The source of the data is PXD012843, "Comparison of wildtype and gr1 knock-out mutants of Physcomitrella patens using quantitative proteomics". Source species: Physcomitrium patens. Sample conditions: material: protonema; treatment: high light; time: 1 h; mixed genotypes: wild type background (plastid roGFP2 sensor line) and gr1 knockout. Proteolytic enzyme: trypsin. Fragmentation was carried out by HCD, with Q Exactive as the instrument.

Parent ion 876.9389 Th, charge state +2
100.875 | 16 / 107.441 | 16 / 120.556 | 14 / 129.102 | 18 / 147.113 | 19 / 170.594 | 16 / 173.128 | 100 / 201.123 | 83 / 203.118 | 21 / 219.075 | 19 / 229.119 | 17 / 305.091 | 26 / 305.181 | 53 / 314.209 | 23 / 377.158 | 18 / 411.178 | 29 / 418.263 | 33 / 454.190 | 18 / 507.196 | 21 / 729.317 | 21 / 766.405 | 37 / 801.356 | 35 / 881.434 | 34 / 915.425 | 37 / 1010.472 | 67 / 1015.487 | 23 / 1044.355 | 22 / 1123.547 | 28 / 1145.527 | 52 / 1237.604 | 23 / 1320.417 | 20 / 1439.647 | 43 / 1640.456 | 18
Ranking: {"SLLDSNLEDGQYISAK": 0.99}
Modifications: none
Elemental formula: C75H121N19O29
Calculated mass: 1751.8578 Da
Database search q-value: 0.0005
Neutral mass: 1751.863 Da
Marked peaks:
* 173.128 = a2
* 201.123 = b2
* 1010.472 = y9
* 305.181 = y3
* 1439.647 = y13
* 766.405 = y7
* 881.434 = y8
* 418.263 = y4
* 1123.547 = y10
* 1237.604 = y11
* 314.209 = b3
* 147.113 = y1
* 129.102 = y1-H2O
* 229.119 = internal LD